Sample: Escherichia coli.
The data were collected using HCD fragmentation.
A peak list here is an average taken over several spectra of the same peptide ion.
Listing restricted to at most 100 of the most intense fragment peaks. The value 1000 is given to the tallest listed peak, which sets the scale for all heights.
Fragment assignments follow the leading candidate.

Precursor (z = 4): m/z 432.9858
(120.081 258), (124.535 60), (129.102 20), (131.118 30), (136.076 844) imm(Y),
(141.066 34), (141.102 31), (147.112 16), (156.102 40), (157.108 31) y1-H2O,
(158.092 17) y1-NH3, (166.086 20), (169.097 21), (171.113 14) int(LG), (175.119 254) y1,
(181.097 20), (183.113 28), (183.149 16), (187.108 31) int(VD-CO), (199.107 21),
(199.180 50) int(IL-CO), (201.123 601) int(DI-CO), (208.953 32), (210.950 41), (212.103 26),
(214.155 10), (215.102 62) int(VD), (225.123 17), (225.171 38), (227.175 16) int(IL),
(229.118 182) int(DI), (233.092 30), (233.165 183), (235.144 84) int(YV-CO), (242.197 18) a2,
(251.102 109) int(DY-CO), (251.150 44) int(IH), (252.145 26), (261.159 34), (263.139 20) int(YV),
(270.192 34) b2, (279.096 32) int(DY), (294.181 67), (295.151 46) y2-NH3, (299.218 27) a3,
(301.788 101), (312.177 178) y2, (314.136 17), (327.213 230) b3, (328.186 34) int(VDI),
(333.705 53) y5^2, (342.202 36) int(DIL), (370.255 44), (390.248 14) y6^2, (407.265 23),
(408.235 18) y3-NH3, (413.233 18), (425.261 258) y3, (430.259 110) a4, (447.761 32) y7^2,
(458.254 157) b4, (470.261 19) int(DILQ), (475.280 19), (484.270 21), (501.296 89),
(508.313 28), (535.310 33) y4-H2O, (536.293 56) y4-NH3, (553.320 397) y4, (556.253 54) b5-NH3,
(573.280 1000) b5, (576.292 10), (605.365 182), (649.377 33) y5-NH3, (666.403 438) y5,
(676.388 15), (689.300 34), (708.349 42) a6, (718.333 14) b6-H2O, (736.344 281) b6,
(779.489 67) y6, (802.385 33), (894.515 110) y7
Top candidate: RLGMDYVDILQIHR 99%
Mods: none
Monoisotopic mass: 1727.9141 Da
Share of listed intensity explained: 78%
Bonds covered: 12 of 13